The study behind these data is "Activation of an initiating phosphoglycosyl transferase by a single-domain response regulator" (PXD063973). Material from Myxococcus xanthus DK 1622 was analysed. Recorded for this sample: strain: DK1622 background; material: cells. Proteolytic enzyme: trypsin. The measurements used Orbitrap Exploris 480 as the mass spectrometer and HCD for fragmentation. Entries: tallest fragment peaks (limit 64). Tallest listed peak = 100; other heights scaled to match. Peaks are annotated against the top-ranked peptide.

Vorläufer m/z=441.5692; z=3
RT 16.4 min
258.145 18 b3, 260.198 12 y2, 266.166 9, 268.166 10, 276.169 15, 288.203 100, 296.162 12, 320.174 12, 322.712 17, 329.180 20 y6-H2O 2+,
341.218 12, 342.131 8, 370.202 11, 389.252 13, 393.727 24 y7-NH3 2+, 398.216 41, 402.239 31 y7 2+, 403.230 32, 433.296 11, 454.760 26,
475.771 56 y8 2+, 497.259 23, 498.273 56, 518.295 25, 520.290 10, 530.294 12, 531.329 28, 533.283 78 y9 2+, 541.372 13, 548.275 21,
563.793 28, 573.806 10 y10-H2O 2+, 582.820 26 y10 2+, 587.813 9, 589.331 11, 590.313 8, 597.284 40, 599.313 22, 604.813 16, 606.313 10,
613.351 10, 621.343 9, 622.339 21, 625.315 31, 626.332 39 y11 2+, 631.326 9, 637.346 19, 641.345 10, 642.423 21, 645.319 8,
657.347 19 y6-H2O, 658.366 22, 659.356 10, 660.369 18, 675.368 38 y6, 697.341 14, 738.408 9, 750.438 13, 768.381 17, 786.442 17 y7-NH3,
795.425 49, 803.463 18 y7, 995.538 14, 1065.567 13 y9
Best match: ASVDFKDQATLK
Confidence: 0.99
Modified residues: none | Molecular formula: C58H95N15O20 | Backbone bonds with an ion: 7 of 11 | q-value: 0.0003 | Protein's organism: Myxococcus xanthus | Measured neutral mass: 1321.686 Da | Cleavage: one end was not made by the enzyme | Order not fixed by the main ion series: D7-T10, L11-K12